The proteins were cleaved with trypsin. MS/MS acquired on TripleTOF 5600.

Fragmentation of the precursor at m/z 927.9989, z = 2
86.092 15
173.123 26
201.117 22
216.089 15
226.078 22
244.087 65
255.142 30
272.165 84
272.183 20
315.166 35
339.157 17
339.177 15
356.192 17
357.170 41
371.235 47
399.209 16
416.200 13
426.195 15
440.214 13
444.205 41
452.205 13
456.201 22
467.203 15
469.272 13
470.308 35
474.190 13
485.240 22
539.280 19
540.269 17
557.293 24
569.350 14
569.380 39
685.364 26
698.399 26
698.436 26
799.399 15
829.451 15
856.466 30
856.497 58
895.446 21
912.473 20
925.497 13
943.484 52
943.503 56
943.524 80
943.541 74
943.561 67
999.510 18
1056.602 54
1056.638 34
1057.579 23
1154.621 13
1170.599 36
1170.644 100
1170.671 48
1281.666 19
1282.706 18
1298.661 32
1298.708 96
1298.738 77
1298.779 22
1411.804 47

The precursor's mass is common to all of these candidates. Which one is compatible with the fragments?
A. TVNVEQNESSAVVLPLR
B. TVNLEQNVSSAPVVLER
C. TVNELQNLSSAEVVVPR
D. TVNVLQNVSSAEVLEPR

TVNELQNLSSAEVVVPR, listed as C. Matches (b and y ions) = 1 for A, 7 for B, 16 for C and 1 for D.

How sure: near certain
Fragment annotation:
* 255.142 = y2-NH3
* 315.166 = b3
* 356.192 = internal-LQN
* 371.235 = y3
* 426.195 = b4-H2O
* 444.205 = b4
* 470.308 = y4
* 539.280 = b5-H2O
* 540.269 = b5-NH3
* 557.293 = b5
* 569.380 = y5
* 685.364 = b6
* 799.399 = b7
* 856.497 = y8
* 895.446 = b8-NH3
* 912.473 = b8
* 925.497 = y9-H2O
* 943.524 = y9
* 999.510 = b9
* 1056.602 = y10
* 1170.644 = y11
* 1281.666 = y12-NH3
* 1298.708 = y12
* 1411.804 = y13